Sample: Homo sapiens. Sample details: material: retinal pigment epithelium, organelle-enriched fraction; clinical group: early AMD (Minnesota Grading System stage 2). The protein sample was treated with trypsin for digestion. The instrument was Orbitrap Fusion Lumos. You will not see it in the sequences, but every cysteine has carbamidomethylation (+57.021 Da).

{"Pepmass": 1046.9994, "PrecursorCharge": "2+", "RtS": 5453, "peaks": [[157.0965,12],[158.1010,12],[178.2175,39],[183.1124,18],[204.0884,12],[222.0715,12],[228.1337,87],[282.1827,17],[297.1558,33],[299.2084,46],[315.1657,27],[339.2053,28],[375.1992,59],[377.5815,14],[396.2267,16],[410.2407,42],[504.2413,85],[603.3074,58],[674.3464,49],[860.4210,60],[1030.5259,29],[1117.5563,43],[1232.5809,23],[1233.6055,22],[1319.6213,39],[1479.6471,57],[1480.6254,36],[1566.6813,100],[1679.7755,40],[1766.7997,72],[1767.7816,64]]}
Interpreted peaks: 157.0965 = b2, 228.1337 = b3, 315.1657 = GAVS internal, 375.1992 = y4, 396.2267 = b5-18, 504.2413 = y5, 603.3074 = y6, 674.3464 = y7, 860.4210 = y8, 1030.5259 = y10, 1117.5563 = y11, 1232.5809 = y12, 1319.6213 = y13, 1479.6471 = y14, 1566.6813 = y15, 1679.7755 = y16, 1766.7997 = y17
Peptide matches:
#1 VGAVSLSCSDSGLWAVEGGNK - 0.99
Modifications: only the fixed ones | Protein: Prenylcysteine oxidase 1 (PCYOX1, Q9UHG3) | Location: 235-255 | Precursor neutral mass: 2091.984 Da | Peptide ends: one end was not made by the enzyme | Residues whose order the peaks leave open: V1-G2, G12-L13, G18-K21